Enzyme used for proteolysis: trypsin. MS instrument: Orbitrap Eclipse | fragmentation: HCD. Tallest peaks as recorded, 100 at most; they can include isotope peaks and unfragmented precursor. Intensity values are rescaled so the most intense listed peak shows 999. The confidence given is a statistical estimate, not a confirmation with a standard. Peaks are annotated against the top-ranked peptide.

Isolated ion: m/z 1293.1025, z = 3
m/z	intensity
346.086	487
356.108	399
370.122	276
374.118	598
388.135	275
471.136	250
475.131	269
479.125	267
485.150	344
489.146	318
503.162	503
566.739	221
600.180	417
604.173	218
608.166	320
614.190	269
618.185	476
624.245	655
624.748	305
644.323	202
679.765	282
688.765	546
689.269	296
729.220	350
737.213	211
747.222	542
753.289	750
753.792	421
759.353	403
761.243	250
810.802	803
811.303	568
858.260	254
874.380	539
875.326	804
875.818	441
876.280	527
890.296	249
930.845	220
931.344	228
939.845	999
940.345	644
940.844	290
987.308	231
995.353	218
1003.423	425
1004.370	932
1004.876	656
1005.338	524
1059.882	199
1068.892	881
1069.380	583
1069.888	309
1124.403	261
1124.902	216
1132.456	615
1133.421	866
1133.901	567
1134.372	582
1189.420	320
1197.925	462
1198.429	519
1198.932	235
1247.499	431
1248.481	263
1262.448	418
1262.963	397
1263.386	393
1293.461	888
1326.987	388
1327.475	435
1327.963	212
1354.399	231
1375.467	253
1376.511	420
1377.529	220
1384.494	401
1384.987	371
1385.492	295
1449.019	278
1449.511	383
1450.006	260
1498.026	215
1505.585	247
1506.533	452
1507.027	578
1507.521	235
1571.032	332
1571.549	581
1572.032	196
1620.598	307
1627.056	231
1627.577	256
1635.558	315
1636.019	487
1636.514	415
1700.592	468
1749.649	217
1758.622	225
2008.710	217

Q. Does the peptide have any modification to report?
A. None.

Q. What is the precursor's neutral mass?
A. 3876.286 Da [(m/z − 1.00728) × 3].

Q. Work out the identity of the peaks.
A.
346.09: int(DDD)
356.11: int(EED-H2O)
370.12: int(EEE-H2O)
374.12: int(EED)
388.14: int(EEE)
475.13: y4-H2O
489.15: int(EEDD)
503.16: int(EEED)
566.74: b9 2+
608.17: y5
624.25: b10 2+
624.75: b10 2+ 13C
644.32: b5
679.77: b11-H2O 2+
688.77: b11 2+
689.27: b11 2+ 13C
737.21: y6
753.29: b12 2+
753.79: b12 2+ 13C
759.35: b6
810.80: b13 2+
811.30: b13 2+ 13C
874.38: b7
875.33: b14 2+
930.85: b15-H2O 2+
931.34: b15-H2O 2+ 13C
939.85: b15 2+
940.35: b15 2+ 13C
940.84: b15 2+ 13C2
995.35: b16-H2O 2+
1003.42: b8
1004.37: b16 2+
1004.88: b16 2+ 13C
1059.88: b17-H2O 2+
1068.89: b17 2+
1124.40: b18-H2O 2+
1124.90: b18-H2O 2+ 13C
1132.46: b9
1133.42: b18 2+
1189.42: b19-NH3 2+
1197.93: b19 2+
1198.43: b19 2+ 13C
1198.93: b19 2+ 13C2
1247.50: b10
1262.45: b20 2+
1326.99: b21 2+
1354.40: y11
1375.47: b22-H2O 2+
1376.51: b11
1384.49: b22 2+
1384.99: b22 2+ 13C
1385.49: b22 2+ 13C2
1449.02: b23 2+
1449.51: b23 2+ 13C
1450.01: b23 2+ 13C2
1498.03: b24-NH3 2+
1505.59: b12
1506.53: b24 2+
1507.03: b24 2+ 13C
1507.52: b24 2+ 13C2
1571.03: b25 2+
1620.60: b13
1635.56: b26 2+
1749.65: b14

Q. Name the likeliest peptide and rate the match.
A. KKEEEDDEEDEEDEEEEEEEEDEDEEDDDDE, very strong

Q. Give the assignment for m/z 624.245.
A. m/z: 624.245 | Ion: b10 2+ | Description: the first 10 residues (KKEEEDDEED), charge 2+

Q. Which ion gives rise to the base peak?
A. The signal at m/z 939.845 corresponds to b15 2+, namely the first 15 residues (KKEEEDDEEDEEDEE), charge 2+.